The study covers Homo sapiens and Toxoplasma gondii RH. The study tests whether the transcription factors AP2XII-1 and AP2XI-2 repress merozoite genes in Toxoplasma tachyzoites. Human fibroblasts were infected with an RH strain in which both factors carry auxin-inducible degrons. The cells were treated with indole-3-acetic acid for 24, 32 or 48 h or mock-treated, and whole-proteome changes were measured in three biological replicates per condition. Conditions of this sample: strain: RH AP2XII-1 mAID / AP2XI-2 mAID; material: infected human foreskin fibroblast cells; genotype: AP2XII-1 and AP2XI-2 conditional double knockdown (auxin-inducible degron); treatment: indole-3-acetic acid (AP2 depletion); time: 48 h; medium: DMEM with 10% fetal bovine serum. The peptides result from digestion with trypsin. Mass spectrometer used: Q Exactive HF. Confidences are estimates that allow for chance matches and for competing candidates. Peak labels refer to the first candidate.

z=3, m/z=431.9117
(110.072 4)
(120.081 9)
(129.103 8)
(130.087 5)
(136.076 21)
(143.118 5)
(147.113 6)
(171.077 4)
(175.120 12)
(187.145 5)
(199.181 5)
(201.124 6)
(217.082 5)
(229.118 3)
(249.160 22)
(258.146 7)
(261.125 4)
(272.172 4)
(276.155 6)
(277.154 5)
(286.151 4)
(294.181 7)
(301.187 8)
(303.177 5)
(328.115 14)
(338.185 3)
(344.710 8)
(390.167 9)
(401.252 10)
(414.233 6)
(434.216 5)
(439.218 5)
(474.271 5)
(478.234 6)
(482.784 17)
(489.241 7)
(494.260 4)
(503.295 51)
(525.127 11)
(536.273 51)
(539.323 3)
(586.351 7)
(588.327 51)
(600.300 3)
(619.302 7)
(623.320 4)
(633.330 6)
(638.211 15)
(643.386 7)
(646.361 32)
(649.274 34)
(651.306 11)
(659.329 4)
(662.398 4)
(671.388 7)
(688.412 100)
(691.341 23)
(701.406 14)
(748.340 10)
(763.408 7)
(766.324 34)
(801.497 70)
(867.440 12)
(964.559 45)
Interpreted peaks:
ion	m/z
y1 +R	175.120
y2 +Q	303.177
y4 +SI	503.295
y5 +K[Carbamidomethyl]	688.412
y5 2+	344.710
y6 +I	801.497
y6 2+	401.252
y7 +Y	964.559
y7 2+	482.784
y8 2+ +L	539.323
b2 +TD	217.082
y2-NH3	286.151
y5-NH3	671.388
y7-NH3 2+	474.271
y9-NH3 2+	588.327
internal-SI	201.124
internal-DL	229.118
internal-LY-CO	249.160
internal-LY	277.154
Y immonium	136.076
Peptide call: TDLYIK[Carbamidomethyl]SIQR
Conf.: 90%
Modifications: carbamidomethylation on K6
Chemical formula: C57H96N16O18
Precursor error: +3.4 ppm
Explained intensity: 51%
Backbone bonds with an ion: 7 of 9
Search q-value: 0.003
Species: Toxoplasma gondii
Residues whose order the peaks leave open: T1-D2, S7-I8